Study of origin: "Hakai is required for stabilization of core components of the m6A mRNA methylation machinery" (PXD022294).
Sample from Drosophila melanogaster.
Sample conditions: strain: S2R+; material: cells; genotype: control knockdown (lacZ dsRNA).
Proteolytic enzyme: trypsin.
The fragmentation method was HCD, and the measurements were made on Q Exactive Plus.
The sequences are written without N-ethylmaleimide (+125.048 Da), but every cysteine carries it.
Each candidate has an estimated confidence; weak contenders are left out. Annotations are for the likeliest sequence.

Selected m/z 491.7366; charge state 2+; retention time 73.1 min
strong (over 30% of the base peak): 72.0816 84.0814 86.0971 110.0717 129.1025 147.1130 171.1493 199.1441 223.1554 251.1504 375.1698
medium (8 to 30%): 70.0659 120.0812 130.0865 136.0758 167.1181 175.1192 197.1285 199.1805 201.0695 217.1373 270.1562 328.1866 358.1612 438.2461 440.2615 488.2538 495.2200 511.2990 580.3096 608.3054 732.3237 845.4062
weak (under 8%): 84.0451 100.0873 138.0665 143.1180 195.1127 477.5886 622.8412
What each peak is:
ion	m/z
y1 +K	147.11
y2 +C	375.17
y3 +I	488.25
y5 +ED	732.32
y6 +L	845.41
b2 +HL	251.15
b4 +ED	495.22
b5 +I	608.31
y1-H2O	129.10
y1-NH3	130.09
a2	223.16
a5	580.31
int LED	358.16
E-H2O immonium	84.05
K-NH3 immonium	84.08
L/I immonium	86.10
H immonium	110.07
Putative peptide: HLEDICK
P(correct): 0.99
PTMs: only the fixed ones
Monoisotopic mass: 981.4590 Da
Precursor mass error: -0.3 ppm
Share of listed intensity explained: 62%
Bond coverage: 5 of 6
Source protein: Eukaryotic translation initiation factor 3 subunit A (eIF3a, Q9VN25)